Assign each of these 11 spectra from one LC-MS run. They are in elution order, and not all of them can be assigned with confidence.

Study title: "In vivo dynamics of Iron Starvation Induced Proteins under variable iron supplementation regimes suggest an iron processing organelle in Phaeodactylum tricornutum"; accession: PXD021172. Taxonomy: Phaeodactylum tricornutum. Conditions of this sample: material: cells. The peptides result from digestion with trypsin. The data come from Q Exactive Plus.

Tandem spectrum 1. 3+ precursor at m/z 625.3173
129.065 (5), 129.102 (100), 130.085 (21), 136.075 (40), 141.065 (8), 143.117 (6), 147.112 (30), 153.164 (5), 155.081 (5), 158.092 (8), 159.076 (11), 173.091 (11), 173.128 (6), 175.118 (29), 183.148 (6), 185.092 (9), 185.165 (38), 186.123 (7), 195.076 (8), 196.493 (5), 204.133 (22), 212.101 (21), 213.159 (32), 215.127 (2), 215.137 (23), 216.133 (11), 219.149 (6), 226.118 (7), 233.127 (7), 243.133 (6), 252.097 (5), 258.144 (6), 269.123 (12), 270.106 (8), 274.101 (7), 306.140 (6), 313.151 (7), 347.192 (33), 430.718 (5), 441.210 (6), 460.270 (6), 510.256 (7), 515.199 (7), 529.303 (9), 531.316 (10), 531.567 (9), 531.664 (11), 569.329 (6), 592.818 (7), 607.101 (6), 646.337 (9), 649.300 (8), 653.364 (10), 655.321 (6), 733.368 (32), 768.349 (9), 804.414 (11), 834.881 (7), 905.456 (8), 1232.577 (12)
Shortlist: unassigned

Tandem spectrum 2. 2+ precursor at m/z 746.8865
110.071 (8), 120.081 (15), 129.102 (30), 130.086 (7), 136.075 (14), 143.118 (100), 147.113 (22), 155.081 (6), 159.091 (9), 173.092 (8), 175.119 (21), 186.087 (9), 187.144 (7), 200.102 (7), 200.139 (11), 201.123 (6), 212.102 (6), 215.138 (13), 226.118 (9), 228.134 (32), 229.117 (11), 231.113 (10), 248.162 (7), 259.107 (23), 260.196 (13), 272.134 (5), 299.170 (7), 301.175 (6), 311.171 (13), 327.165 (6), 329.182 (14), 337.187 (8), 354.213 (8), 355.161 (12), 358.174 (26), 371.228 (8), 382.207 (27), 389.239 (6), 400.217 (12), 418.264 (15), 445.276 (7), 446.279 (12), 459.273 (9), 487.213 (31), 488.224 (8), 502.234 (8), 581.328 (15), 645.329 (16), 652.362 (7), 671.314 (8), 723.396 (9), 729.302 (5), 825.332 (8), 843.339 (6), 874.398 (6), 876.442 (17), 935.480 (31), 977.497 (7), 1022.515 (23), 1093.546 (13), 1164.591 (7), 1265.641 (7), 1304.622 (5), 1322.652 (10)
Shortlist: {"LQSAYAFQRHGSK": "very low, 35%", "IGGTYRLMDDVPR": "very low, 5%"}
More than one peptide fits the precursor and some of the fragments.
Fragment annotation, taking the likeliest candidate:
- y1, 147.113
- y9, 1093.546
- y10, 1164.591
- b3, 329.182
- b4, 400.217
- y1-18, 129.102
- y1-17, 130.086
- b3-18, 311.171
- b4-18, 382.207
- immonium H, 110.071
- immonium F, 120.081
- immonium Y, 136.075

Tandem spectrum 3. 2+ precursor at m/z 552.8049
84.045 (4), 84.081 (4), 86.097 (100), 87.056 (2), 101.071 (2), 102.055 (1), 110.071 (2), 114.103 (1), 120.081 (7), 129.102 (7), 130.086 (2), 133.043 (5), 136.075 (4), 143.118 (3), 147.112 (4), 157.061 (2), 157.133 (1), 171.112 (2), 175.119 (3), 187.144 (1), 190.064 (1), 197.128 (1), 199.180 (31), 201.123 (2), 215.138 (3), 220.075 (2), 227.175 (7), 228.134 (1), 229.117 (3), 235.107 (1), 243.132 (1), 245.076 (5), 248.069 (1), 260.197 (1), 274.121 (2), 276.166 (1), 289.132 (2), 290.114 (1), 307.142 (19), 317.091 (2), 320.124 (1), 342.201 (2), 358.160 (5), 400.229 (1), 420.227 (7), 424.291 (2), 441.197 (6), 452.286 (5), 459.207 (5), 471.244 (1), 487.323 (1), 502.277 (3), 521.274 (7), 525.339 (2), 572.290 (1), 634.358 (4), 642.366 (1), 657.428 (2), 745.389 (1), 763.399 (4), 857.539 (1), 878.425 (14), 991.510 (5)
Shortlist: {"ILDELTLC[Carbamidomethyl]K": "very high, 99%"}
Fragment annotation:
- y1, 147.112
- y2, 307.142
- y3, 420.227
- y4, 521.274
- y5, 634.358
- y6, 763.399
- y7, 878.425
- y8, 991.510
- b2, 227.175
- b3, 342.201
- b4, 471.244
- y1-18, 129.102
- y1-17, 130.086
- y2-18, 289.132
- y2-17, 290.114
- y6-18, 745.389
- a2, 199.180
- internal-LT-28, 187.144
- internal-LT-18, 197.128
- internal-LD-28, 201.123
- internal-LT, 215.138
- internal-LD, 229.117
- internal-EL, 243.132
- internal-DE, 245.076
- internal-LC[Carbamidomethyl], 274.121
- internal-LDE, 358.160
- internal-DELT, 459.207
- immonium E-18, 84.045
- immonium K-17, 84.081
- immonium L/I, 86.097
- immonium E, 102.055
- immonium C(cam), 133.043

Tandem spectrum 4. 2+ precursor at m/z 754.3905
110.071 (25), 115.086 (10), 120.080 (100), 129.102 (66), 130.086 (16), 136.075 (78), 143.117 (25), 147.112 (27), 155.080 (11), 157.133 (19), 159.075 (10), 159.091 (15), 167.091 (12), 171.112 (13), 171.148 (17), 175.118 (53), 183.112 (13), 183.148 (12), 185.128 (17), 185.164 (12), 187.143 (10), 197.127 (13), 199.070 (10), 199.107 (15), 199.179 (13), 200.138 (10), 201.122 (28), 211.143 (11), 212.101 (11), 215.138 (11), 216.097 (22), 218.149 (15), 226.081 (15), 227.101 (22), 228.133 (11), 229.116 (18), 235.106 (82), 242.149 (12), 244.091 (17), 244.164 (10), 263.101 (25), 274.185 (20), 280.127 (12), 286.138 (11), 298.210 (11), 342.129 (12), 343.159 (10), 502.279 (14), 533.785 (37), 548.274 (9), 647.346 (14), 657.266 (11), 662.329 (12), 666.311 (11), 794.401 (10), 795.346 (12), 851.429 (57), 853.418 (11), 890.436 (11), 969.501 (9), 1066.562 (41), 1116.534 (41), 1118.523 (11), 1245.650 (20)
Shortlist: no confident match

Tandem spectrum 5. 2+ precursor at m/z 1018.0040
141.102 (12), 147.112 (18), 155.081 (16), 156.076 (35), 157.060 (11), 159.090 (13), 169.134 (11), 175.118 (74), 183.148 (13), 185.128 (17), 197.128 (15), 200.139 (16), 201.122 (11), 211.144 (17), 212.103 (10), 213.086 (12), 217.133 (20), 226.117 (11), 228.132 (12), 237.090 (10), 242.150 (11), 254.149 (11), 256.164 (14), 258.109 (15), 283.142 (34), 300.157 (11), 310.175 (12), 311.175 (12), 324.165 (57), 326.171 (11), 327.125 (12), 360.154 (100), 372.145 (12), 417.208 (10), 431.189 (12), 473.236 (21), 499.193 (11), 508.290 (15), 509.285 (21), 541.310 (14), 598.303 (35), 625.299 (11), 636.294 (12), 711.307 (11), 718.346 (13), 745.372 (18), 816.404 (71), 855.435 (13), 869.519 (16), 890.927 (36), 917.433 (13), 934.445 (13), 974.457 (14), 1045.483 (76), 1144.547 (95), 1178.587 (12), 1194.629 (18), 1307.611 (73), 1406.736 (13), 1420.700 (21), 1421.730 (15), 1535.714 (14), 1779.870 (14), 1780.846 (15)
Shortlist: not identified

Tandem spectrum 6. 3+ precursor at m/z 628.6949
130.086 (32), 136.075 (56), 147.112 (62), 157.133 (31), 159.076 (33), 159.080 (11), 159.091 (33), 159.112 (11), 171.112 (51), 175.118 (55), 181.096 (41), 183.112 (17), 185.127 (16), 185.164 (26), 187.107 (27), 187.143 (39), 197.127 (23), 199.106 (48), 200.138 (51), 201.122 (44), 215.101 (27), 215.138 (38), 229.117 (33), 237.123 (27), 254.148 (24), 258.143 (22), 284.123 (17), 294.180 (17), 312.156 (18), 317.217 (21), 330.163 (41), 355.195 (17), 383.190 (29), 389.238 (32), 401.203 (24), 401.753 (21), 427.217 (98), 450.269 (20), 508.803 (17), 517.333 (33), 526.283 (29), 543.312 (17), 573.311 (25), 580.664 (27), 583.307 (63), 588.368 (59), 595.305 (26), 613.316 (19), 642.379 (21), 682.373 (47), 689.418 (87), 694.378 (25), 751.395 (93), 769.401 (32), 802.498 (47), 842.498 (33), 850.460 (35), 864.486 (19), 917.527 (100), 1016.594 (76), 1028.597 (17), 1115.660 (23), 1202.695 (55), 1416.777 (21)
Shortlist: unidentified

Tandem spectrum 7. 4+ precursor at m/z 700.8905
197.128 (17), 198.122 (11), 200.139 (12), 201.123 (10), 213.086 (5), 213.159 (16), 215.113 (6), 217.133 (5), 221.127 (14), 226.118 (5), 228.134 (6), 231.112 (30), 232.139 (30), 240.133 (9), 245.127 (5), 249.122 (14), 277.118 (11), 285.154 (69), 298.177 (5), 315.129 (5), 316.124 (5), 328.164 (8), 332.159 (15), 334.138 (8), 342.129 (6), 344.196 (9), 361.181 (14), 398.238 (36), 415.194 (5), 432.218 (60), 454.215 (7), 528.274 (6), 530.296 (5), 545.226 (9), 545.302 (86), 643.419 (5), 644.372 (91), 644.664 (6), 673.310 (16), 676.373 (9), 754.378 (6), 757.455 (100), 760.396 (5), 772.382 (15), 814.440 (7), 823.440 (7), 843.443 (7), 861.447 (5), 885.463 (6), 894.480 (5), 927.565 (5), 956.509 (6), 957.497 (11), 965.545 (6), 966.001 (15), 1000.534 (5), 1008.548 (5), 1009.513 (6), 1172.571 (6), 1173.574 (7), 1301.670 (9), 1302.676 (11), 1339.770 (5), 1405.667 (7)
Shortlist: no peptide assigned

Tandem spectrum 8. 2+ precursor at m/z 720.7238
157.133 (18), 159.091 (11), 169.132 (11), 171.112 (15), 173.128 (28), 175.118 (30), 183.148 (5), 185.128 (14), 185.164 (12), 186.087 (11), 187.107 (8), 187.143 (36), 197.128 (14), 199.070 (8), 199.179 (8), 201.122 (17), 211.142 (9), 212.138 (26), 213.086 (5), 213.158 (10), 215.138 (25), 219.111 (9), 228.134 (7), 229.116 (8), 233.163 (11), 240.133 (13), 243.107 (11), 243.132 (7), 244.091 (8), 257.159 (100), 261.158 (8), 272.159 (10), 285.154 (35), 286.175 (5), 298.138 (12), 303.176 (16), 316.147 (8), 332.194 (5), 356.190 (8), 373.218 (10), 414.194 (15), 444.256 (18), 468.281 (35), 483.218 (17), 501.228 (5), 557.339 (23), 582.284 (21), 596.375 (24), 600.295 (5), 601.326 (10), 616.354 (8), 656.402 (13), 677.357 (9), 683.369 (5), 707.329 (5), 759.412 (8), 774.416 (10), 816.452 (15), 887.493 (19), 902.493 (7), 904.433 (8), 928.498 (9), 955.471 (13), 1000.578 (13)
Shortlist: none found

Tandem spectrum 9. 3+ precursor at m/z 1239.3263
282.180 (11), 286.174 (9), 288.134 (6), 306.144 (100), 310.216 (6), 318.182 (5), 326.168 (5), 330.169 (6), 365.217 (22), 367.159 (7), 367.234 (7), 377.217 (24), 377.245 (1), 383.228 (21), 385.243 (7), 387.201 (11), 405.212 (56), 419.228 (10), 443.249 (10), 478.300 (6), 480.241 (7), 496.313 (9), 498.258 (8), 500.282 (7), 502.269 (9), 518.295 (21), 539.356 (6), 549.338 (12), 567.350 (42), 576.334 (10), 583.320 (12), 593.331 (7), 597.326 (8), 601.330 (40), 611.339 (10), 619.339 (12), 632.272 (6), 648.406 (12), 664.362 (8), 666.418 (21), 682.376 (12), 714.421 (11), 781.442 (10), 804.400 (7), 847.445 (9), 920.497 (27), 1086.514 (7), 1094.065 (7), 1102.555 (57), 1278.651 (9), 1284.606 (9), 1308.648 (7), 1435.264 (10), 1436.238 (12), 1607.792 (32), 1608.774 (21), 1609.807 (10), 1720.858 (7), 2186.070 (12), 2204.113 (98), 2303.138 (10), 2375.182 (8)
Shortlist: no reliable match

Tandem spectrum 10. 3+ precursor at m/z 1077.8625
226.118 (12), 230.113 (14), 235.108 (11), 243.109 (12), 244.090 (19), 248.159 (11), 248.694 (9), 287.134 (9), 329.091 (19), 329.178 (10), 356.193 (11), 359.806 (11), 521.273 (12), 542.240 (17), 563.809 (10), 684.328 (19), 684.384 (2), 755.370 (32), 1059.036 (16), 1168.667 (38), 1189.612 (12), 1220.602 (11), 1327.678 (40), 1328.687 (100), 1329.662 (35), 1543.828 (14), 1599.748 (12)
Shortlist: no reliable match

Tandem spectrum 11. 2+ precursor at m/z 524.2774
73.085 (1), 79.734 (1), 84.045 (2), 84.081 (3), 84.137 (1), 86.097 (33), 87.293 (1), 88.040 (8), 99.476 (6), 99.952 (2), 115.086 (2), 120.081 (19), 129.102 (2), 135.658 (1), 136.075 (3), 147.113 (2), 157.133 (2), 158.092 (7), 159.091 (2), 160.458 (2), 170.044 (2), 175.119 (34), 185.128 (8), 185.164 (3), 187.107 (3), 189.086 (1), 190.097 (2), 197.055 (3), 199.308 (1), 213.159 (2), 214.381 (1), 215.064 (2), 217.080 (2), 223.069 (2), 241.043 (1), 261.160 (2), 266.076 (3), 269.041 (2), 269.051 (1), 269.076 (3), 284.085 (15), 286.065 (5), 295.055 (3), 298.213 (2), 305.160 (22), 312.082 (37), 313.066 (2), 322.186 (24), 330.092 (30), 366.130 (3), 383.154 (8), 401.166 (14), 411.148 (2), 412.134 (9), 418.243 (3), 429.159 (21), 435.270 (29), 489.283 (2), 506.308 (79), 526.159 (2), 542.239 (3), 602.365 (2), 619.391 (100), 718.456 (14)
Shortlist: unassigned